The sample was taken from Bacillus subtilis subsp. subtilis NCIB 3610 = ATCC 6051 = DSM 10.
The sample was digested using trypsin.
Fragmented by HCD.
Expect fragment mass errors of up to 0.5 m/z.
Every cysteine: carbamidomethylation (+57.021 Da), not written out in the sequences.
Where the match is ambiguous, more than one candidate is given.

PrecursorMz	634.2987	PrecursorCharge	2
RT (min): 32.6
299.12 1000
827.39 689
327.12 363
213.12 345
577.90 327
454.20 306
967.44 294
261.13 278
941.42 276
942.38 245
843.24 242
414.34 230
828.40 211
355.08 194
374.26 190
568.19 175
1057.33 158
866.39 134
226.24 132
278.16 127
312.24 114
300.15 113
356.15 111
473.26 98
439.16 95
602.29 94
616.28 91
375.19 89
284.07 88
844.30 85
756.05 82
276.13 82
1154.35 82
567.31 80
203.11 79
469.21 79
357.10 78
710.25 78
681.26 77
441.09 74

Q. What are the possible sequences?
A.
* IPDVSGMEYEK: high

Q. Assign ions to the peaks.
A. y2 (276.13); y3 (439.16); y4 (568.19); y10++ (577.90); y5-H2O (681.26); y7 (843.24); y7 isotope (844.30); y8 (942.38); y9 (1057.33); y10 (1154.35)

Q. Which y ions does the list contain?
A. y2, y3, y4, y7, y8, y9 and y10.

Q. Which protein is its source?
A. Serine/threonine-protein kinase PrkC (prkC, O34507), residues 362 to 372.